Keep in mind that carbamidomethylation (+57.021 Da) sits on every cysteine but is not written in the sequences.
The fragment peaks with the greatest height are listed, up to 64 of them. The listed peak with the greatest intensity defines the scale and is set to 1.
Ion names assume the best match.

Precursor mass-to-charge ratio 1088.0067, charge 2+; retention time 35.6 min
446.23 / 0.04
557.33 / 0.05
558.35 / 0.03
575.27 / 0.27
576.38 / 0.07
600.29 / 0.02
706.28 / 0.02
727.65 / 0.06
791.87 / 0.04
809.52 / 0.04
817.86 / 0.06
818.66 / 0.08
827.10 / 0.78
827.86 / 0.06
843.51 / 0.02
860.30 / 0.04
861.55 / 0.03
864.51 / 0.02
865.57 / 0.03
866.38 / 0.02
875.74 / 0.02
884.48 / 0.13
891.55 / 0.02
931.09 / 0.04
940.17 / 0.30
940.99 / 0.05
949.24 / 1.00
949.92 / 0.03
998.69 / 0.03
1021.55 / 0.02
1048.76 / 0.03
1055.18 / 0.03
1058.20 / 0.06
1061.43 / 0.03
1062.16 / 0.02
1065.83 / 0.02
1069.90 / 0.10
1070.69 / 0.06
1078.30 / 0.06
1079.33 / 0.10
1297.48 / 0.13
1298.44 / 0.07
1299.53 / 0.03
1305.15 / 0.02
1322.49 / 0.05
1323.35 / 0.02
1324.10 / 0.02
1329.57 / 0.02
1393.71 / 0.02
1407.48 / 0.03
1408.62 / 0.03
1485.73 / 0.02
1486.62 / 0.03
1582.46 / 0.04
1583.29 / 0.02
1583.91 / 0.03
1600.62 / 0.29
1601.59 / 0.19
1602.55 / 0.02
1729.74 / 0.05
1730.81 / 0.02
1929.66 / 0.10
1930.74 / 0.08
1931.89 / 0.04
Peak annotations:
446.23: y4
575.27: y5 +E
1297.48: y11
827.10: y14++ +AKR
884.48: y15++ +D
949.24: y16++ +E
1485.73: b12
1600.62: b13 +D
1729.74: b14 +E
1929.66: b16 +AE
940.17: y16-H2O++
860.30: b7-H2O
576.38: y5 13C
1298.44: y11 13C
1601.59: b13 13C
1730.81: b14 13C
1930.74: b16 13C
Assignment: YDEDAKRPYFTVDEAEAR (0.99)
Modified residues: none | Calculated monoisotopic mass: 2173.9916 Da | Error: +3.3 ppm | Share of listed intensity explained: 68% | Cleavages seen: 8 of 17 | Measured neutral mass: 2173.999 Da | Order not fixed by the main ion series: Y1-D2, A5-R7, P8-V12, A15-E16, A17-R18

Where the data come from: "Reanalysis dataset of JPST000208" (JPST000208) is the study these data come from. Material from Homo sapiens was analysed. Sample conditions: material: cultured cells; health: colorectal cancer; mixed cell lines: SW480 (non-metastatic) and SW620 (metastatic). Digestion was done with trypsin. For these measurements the instrument was LTQ Orbitrap Velos. Fragment tolerance: 0.5 m/z.